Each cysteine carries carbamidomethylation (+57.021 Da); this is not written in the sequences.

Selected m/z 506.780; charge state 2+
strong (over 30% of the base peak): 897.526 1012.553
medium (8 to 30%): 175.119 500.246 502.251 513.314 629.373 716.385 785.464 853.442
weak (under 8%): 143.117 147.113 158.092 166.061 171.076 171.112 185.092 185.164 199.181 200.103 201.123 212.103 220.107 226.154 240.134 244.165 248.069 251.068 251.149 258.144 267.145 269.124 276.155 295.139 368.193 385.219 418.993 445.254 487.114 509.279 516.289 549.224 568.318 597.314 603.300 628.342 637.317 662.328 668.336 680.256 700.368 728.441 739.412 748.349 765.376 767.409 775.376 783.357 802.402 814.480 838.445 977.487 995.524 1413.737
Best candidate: (fo)-AQGVLAAQAR
Confidence: strong, 90%
Mods: formylation on the N-terminus | Chemical formula: C42H73N15O14 | Theoretical neutral mass: 1011.5461 Da | Matched intensity: 40% | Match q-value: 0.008 | Protein: Laminin subunit beta-2 (LAMB2, P55268) | Location: 1721-1730 | Measured neutral mass: 1011.545 Da | Residues the ladder does not order: A1-Q2, A7-Q8
Peak identities: 175.12 = y1, 445.25 = y4, 516.29 = y5, 629.37 = y6, 728.44 = y7, 785.46 = y8, 568.32 = b6, 767.41 = b8, 838.45 = b9, 158.09 = y1-NH3, 200.10 = a2, 739.41 = a8, 1012.55 = parent

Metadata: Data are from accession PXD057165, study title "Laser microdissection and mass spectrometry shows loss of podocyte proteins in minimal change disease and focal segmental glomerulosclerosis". The sample analysed here came from Homo sapiens. Sample details: material: kidney glomeruli (laser-microdissected, FFPE biopsy); clinical group: membranous nephropathy. Protease: trypsin. Data acquired on Q Exactive.